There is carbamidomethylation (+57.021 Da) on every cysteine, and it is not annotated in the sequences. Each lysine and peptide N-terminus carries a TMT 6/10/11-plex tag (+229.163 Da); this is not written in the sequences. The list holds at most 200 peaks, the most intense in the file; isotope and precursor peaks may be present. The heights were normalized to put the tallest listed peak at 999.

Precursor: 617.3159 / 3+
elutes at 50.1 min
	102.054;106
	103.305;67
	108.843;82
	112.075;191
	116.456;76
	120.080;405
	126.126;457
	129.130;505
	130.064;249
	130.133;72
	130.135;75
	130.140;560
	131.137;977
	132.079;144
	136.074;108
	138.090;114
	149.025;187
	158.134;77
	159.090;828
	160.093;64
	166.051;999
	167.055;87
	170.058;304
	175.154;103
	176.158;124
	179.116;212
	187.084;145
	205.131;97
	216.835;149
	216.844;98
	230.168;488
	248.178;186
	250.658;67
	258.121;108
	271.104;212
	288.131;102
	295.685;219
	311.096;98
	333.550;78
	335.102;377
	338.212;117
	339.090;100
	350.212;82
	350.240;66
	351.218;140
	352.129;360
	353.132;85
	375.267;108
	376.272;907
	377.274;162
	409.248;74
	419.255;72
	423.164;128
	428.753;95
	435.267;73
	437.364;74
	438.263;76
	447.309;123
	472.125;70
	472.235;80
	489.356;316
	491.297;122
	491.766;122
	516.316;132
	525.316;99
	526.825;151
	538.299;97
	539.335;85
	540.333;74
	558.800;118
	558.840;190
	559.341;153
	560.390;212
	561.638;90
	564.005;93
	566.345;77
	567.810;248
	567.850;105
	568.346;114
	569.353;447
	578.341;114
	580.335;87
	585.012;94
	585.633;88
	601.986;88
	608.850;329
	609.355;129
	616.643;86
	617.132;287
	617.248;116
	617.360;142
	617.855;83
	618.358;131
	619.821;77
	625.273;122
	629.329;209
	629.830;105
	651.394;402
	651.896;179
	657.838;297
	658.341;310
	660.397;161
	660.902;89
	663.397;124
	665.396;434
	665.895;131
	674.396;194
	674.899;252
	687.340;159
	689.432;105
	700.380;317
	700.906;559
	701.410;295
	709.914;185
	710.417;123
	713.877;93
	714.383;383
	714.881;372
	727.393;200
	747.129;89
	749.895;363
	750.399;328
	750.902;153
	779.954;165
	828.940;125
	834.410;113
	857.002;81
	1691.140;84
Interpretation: S[Phospho]LDKFQGLAWM[Oxidation] - 0.99
Matched intensity: 45%
Bond coverage: 7 of 10
Precursor neutral mass: 1848.926 Da
Termini: one end was not made by the enzyme
What each peak is: 166.051 y1 | 131.137 reporter ion | 159.090 Imm-W | 130.140 reporter ion | 700.906 b9-98(2+) | 129.130 reporter ion | 230.168 cleaved tag | 126.126 reporter ion | 665.396 b8-98(2+) | 120.080 Imm-F | 714.383 b8(2+) | 714.881 b8(2+) M+1 | 749.895 b9(2+) | 352.129 y2 | 608.850 b7-98(2+) | 750.399 b9(2+) M+1 | 658.341 b7(2+) M+1 | 657.838 b7(2+) | 701.410 b9-98(2+) M+1 | 629.329 b6(2+) | 750.902 b9(2+) M+2 | 516.316 b5-98(2+) | 665.895 b8-98(2+) M+1 | 609.355 b7-98(2+) M+1 | 423.164 y3 | 491.766 b4(2+) | 625.273 b3 | 102.054 y1-64 | 629.830 b6(2+) M+1 | 288.131 y2-64 | 167.055 y1 M+1 | 580.335 b6-98(2+) | 353.132 y2 M+1 | 130.135 reporter ion | 130.133 reporter ion | 160.093 Imm-W M+1

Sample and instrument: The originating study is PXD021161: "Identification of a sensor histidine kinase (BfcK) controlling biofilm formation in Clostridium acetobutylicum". Sample from Clostridium acetobutylicum. Sample details: medium: P2 fermentation medium. Peptides were generated by digestion with trypsin. MS/MS on Q Exactive, fragmentation by HCD.